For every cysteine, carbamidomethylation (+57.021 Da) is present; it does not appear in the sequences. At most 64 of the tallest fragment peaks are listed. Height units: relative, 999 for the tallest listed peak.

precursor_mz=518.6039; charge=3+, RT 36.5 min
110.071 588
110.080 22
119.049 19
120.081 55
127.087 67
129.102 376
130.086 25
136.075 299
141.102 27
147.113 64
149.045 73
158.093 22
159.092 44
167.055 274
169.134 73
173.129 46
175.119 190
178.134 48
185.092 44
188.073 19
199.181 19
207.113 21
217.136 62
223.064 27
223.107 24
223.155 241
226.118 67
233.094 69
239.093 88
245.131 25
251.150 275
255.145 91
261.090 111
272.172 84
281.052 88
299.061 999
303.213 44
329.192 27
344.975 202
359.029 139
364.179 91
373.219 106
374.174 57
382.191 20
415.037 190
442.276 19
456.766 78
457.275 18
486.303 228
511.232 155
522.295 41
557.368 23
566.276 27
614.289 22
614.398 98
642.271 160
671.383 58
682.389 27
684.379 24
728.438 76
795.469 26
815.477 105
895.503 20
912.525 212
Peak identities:
175.119 y1
272.172 y2
373.219 y3
486.303 y4
614.398 y5
728.438 y6
815.477 y7
912.525 y8
456.766 y8++
251.150 b2
382.191 b3
511.232 b4
642.271 b5
158.093 y1-NH3
255.145 y2-NH3
895.503 y8-NH3
364.179 b3-H2O
223.155 a2
185.092 int(PS)
217.136 int(LM-CO)
233.094 int(ME-CO)
245.131 int(LM)
261.090 int(ME)
374.174 int(LME)
457.275 int(NKLT)
110.071 imm H
Sequences that fit:
- HLMEMPSNKLTPR (very high)
Mass error: +2.9 ppm
Share of listed intensity explained: 46%
Cleavages seen: 11 of 12
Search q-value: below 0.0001
Organism: Dreissena polymorpha
Observed mass: 1552.790 Da

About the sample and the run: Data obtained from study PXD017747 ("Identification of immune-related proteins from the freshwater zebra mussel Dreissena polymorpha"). Derived from Dreissena polymorpha. Digested with trypsin. The instrument was Q Exactive HF.